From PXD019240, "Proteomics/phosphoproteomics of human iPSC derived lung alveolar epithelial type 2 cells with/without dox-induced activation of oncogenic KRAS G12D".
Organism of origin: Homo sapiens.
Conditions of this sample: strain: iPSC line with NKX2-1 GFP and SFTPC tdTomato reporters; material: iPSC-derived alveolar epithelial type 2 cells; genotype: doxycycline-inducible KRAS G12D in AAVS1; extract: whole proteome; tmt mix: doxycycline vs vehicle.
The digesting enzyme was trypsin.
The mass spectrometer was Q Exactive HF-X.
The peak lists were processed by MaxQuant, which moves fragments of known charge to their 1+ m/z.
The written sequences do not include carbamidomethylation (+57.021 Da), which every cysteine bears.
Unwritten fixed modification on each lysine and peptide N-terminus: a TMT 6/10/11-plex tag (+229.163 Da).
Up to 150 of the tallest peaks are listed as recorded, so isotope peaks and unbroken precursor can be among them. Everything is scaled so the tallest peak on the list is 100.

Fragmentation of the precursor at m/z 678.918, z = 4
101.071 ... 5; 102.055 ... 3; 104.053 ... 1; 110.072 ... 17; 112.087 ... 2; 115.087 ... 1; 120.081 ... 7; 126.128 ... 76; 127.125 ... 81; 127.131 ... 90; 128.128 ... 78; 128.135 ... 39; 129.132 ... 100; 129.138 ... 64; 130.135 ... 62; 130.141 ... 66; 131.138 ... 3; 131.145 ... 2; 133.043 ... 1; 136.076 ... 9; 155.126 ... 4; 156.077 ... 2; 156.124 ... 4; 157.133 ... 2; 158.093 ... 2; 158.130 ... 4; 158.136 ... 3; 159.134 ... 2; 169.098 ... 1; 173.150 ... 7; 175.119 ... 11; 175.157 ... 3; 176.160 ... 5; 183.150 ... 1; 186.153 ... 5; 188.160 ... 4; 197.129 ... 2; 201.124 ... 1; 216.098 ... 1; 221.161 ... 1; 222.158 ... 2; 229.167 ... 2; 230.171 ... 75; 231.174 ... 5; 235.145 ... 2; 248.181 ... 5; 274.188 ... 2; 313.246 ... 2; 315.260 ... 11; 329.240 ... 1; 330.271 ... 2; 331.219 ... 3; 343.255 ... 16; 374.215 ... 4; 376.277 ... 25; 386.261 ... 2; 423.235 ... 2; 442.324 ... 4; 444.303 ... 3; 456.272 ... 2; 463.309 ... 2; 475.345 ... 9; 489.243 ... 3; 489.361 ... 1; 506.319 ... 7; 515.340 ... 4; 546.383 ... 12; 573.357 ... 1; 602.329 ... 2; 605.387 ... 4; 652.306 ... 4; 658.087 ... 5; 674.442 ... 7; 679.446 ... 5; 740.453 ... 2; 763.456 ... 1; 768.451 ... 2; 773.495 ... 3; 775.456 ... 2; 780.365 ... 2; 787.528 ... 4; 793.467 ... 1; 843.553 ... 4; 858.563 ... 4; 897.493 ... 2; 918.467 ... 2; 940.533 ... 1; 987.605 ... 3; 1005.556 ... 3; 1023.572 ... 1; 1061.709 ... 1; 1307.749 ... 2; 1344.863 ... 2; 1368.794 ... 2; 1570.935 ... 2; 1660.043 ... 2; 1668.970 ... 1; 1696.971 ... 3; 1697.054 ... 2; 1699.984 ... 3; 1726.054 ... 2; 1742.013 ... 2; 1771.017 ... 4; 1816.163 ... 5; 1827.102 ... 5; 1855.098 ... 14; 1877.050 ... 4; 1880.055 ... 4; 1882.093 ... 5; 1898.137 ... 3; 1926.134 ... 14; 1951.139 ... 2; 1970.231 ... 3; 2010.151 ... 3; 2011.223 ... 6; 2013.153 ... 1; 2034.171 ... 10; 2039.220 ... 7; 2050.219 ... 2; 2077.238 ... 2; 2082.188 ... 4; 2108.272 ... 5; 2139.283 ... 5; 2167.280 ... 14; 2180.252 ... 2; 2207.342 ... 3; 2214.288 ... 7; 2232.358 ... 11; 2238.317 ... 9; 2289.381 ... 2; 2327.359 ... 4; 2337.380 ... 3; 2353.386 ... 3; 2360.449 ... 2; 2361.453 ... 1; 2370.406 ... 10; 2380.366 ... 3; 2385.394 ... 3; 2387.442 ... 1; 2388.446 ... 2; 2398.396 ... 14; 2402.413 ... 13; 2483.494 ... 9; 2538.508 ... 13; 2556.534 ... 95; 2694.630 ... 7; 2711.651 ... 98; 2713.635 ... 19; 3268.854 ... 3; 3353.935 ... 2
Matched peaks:
* 376.277 = y1 +K
* 475.345 = y2 +V
* 546.383 = y3 +A
* 674.442 = y4 +Q
* 787.528 = y5 +L
* 858.563 = y6 +A
* 987.605 = y7 +E
* 1344.863 = y8 +K
* 1816.163 = y10 +NK
* 2108.272 = y12 +YE
* 2207.342 = y13 +V
* 2370.406 = y14 +Y
* 343.255 = b1 +I
* 506.319 = b2 +Y
* 605.387 = b3 +V
* 768.451 = b4 +Y
* 897.493 = b5 +E
* 1368.794 = b7 +NK
* 1726.054 = b8 +K
* 1855.098 = b9 +E
* 1926.134 = b10 +A
* 2039.220 = b11 +L
* 2167.280 = b12 +Q
* 2238.317 = b13 +A
* 2337.380 = b14 +V
* 2353.386 = y14-17
* 315.260 = a1
* 740.453 = a4
* 1827.102 = a9
* 1898.137 = a10
* 2011.223 = a11
* 2139.283 = a12
* 101.071 = imm Q
* 102.055 = imm E
* 136.076 = imm Y
* 230.171 = tag ion
* 126.128 = tag reporter
* 127.125 = tag reporter
* 127.131 = tag reporter
* 128.128 = tag reporter
* 128.135 = tag reporter
* 129.132 = tag reporter
* 129.138 = tag reporter
* 130.135 = tag reporter
* 130.141 = tag reporter
* 131.138 = tag reporter
* 131.145 = tag reporter
* 231.174 = tag ion isotope
Top hit: IYVYENKKEALQAVK
ID confidence: 0.99
Modifications: only the fixed ones; Elemental formula: C115[13C]16H214N24[15N]4O32; Bonds covered: 13 of 14; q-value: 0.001; Precursor neutral mass: 2711.643 Da; Residues the ladder does not order: N6-K7